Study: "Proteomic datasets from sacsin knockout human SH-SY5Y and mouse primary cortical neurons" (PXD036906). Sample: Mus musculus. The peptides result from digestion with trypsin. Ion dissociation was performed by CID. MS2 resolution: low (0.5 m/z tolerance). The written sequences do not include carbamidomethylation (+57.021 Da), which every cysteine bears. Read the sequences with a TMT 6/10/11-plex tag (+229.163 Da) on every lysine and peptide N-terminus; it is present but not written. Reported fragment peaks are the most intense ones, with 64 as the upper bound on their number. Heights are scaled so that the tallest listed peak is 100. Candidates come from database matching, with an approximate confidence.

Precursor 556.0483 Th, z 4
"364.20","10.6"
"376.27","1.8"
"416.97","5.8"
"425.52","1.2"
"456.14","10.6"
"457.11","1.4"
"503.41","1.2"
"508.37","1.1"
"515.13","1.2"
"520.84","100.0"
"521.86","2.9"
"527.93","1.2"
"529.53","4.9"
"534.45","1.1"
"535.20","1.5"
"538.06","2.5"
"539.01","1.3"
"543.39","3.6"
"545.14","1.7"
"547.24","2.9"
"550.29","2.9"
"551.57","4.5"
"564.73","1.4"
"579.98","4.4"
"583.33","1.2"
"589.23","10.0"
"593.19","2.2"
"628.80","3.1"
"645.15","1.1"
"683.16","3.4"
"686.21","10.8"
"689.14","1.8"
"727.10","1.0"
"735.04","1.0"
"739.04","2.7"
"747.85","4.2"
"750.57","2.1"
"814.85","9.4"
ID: RLLDQCIQDQEHPAIR [near certain, 99%]
Error: +0.2 ppm
Explained intensity: 25%
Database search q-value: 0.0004
Ion assignments:
  364.20 b4++
  456.14 y4+
  457.11 y4+ isotope
  547.24 y9++
  593.19 y5+
  628.80 b8++
  686.21 b9++
  747.85 y12++
  750.57 b10++
  814.85 b11++